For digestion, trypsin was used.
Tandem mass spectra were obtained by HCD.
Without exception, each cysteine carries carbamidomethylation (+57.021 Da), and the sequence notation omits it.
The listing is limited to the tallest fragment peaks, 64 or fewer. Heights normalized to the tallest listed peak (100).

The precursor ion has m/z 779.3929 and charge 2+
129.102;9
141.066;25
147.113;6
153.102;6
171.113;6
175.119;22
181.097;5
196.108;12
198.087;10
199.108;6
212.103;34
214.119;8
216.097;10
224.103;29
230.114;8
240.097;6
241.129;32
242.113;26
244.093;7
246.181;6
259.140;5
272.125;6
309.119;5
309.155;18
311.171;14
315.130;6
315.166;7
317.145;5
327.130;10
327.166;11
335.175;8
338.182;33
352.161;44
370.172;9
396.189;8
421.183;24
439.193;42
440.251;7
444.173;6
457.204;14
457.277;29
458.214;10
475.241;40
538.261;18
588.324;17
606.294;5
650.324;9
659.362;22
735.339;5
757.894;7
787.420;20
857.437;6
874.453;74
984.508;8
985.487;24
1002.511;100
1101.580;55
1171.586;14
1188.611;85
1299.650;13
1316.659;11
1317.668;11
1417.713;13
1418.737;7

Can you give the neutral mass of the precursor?
The m/z less the proton mass (1.00728), all multiplied by 2, is 1556.771 Da.

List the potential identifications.
(+43.01)-PTQSVQSQALHYR [secure]

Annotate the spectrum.
- b1, 141.066
- y1, 175.119
- internal-QS-H2O, 198.087
- internal-TQ-H2O, 212.103
- a2, 214.119
- internal-QS, 216.097
- b2-H2O, 224.103
- internal-TQ, 230.114
- b2, 242.113
- internal-QSV, 315.166
- internal-TQS, 317.145
- y2, 338.182
- b3-H2O, 352.161
- b3, 370.172
- b4-H2O, 439.193
- b4, 457.204
- y3-NH3, 458.214
- y3, 475.241
- b5-H2O, 538.261
- y4, 588.324
- y11-NH3++, 650.324
- y5, 659.362
- y6, 787.420
- y7, 874.453
- y8-H2O, 984.508
- y8-NH3, 985.487
- y8, 1002.511
- y9, 1101.580
- y10-NH3, 1171.586
- y10, 1188.611
- y11-NH3, 1299.650
- y11, 1316.659
- y11 isotope, 1317.668
- y12, 1417.713

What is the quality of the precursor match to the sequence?
The m/z should be 779.3921 in theory, so the error is +1.1 ppm.